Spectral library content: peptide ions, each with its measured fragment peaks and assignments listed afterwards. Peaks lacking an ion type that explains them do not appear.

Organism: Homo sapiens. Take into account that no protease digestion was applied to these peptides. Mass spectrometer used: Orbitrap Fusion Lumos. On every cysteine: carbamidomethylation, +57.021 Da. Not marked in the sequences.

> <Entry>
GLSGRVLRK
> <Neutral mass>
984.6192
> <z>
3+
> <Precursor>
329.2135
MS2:
129.102=3 "y1-H2O"
130.086=1 "y1-NH3"
143.118=38 "a2"
145.060=2 "SG internal"
171.112=4 "b2"
301.161=3 "SGR internal"
399.258=2 "y7-H2O^2"
416.297=3 "y3"
498.341=1 "y4-NH3"
515.365=6 "y4"
654.442=1 "y5-NH3"
711.462=7 "y6-NH3"
728.487=6 "y6"
798.492=31 "y7-NH3"
815.518=100 "y7"
910.589=1 "y8-H2O"
928.601=2 "y8"
//
Assignment confidence: very high

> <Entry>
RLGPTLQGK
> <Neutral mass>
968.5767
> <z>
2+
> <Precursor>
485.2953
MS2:
129.102=9 "y1-H2O"
147.113=2 "y1"
204.134=4 "y2"
315.165=2 "y3-NH3"
476.290=1 "parent-H2O^2"
525.313=3 "b5"
610.403=3 "a6"
638.397=6 "b6"
738.462=2 "a7"
766.455=9 "b7"
795.478=1 "y8-H2O"
823.476=4 "b8"
969.581=100 "parent"
//
Assignment confidence: very high

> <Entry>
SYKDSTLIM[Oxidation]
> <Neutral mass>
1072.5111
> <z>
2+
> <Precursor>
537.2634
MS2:
101.107=3 "immonium K"
102.054=3 "y1-CH4SO"
136.076=4 "immonium Y"
166.053=100 "y1"
215.139=5 "y2-CH4SO"
223.108=16 "a2"
279.136=34 "y2"
417.197=6 "DSTL internal"
494.223=8 "b4"
581.257=8 "b5"
682.304=9 "b6"
777.378=15 "b7-H2O"
795.388=54 "b7"
823.418=18 "y7"
890.461=9 "b8-H2O"
908.472=16 "b8"
//
Assignment confidence: very high

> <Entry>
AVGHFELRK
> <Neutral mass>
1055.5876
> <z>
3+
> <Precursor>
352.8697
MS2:
110.071=20 "immonium H"
120.080=4 "immonium F"
129.102=12 "y1-H2O"
130.086=5 "y1-NH3"
143.118=30 "a2"
147.112=5 "y1"
167.093=21 "GH-CO internal"
171.113=4 "b2"
195.087=43 "GH internal"
257.139=3 "HF-CO internal"
270.192=4 "LR internal"
285.134=3 "HF internal"
294.156=4 "VGH internal"
342.155=5 "GHF internal"
399.271=3 "y3-NH3"
416.297=13 "y3"
528.312=3 "y4-NH3"
545.339=23 "y4"
546.301=4 "FELR internal"
674.399=3 "y5-H2O"
675.383=7 "y5-NH3"
692.408=100 "y5"
829.466=40 "y6"
886.488=44 "y7"
985.557=10 "y8"
//
Assignment confidence: very high

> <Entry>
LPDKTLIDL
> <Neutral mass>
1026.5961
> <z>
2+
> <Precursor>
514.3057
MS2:
132.102=5 "y1"
183.148=3 "a2"
187.144=1 "TL-CO internal"
211.144=2 "b2"
215.138=1 "TL internal"
229.118=3 "y2-H2O"
247.128=16 "y2"
341.181=3 "PDK internal"
448.757=3 "b8^2"
505.298=2 "parent-H2O^2"
555.313=6 "b5"
640.406=3 "a6"
650.386=2 "b6-H2O"
668.397=19 "b6"
702.432=2 "y6"
781.479=15 "b7"
817.464=15 "y7"
896.508=9 "b8"
914.517=100 "y8"
1027.596=15 "parent"
//
Assignment confidence: very high